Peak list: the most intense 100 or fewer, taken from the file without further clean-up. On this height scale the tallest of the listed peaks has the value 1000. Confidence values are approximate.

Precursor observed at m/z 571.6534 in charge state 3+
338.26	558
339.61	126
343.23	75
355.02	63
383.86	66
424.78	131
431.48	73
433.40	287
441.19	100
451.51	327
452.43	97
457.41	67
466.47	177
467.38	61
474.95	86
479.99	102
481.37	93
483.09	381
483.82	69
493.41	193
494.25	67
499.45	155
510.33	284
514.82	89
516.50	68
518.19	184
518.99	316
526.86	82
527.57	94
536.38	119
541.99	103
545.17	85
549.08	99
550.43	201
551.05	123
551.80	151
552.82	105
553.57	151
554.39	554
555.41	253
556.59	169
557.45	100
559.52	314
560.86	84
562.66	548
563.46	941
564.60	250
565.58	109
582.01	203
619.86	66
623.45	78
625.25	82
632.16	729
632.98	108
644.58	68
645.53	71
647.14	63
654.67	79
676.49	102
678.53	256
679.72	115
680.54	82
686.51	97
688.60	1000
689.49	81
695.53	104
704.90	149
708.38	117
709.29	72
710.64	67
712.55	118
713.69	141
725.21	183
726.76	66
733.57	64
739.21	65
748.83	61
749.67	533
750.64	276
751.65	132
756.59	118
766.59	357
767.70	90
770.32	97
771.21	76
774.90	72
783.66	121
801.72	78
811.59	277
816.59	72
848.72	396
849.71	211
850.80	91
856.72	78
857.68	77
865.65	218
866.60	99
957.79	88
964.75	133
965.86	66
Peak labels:
y2: 338.26
y3: 451.51
y4: 550.43
y5: 678.53
y6: 749.67
y7: 848.72
y13²⁺: 708.38
b7: 695.53
b8: 766.59
b8²⁺: 383.86
b9: 865.65
b10: 964.75
b10²⁺: 483.09
b13²⁺: 632.16
b14²⁺: 688.60
b15²⁺: 770.32
b6-H2O: 563.46
b9²⁺ or y3-H2O: 433.40
y3 iso1: 452.43
b6-H2O iso1: 564.60
y5 iso1: 679.72
y6 iso1: 750.64
b8 iso1: 767.70
y7 iso1: 849.71
b9 iso1: 866.60
b10 iso1: 965.86
Interpretation: LGQPANNAVVAQVLYR
P(correct): 99%
PTMs: none; Elemental formula: C76H125N23O22; Share of listed intensity explained: 46%; Cleavages seen: 10 of 15; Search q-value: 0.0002; Source protein: AIG1-type G domain-containing protein (SELMODRAFT_182672, D8SU20); Position in protein: 166-181; Organism: Selaginella moellendorffii; Stretches of unproven order: L1-Q3, P4-N7

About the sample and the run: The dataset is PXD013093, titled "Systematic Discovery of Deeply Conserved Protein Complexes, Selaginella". In terms of species, the sample is from Selaginella moellendorffii. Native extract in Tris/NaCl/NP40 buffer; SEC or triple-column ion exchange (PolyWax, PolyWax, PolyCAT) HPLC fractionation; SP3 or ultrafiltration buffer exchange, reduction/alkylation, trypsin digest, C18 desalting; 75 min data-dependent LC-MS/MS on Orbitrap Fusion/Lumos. Sample details: run type: fraction series; material: green tissue; extract: native protein extract, size exclusion chromatography; fraction: SEC fraction 03. Digestion protease: trypsin. Acquisition instrument: Orbitrap Fusion Lumos. Fragment m/z values are accurate only to about 0.5.